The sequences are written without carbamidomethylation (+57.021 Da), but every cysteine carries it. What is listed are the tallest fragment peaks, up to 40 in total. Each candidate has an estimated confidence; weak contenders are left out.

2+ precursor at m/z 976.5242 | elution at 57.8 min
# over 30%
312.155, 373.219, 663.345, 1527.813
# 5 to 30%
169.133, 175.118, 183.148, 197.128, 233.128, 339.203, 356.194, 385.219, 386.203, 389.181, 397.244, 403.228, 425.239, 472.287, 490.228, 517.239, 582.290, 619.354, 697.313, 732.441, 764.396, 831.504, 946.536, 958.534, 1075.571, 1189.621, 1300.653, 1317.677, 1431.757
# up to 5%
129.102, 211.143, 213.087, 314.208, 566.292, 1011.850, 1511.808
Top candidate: [Delta:H(2)C(2)]-VADIPLQNEDVLFVPTR 0.85
Modifications: an acetaldehyde adduct on the N-terminus | Precursor error: -3.9 ppm | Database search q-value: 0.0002 | Neutral mass: 1951.034 Da | Stretches of unproven order: V1-A2, P5-L6, P15-T16
Peak assignments: [(175.118, "y1 +R"), (373.219, "y3 +PT"), (472.287, "y4 +V"), (619.354, "y5 +F"), (732.441, "y6 +L"), (831.504, "y7 +V"), (946.536, "y8 +D"), (1075.571, "y9 +E"), (1189.621, "y10 +N"), (1317.677, "y11 +Q"), (1527.813, "y13 +PL"), (197.128, "b2 +[Delta:H(2)C(2)]-VA"), (312.155, "b3 +D"), (425.239, "b4 +I"), (356.194, "y3-NH3"), (1300.653, "y11-NH3"), (169.133, "a2"), (397.244, "a4"), (183.148, "int IP-CO"), (211.143, "int IP"), (339.203, "int PLQ"), (582.290, "int PLQNE"), (697.313, "int PLQNED")]

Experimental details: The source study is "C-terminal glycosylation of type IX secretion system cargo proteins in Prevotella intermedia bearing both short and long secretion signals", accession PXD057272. Source organism: Prevotella intermedia ATCC 25611 = DSM 20706. Experimental condition: strain: ATCC 25611; medium: brain-heart infusion and tryptic soy broth with hemin, vitamin K and cysteine; time: 24 h growth. Digest: trypsin. Measured on Orbitrap Fusion Lumos.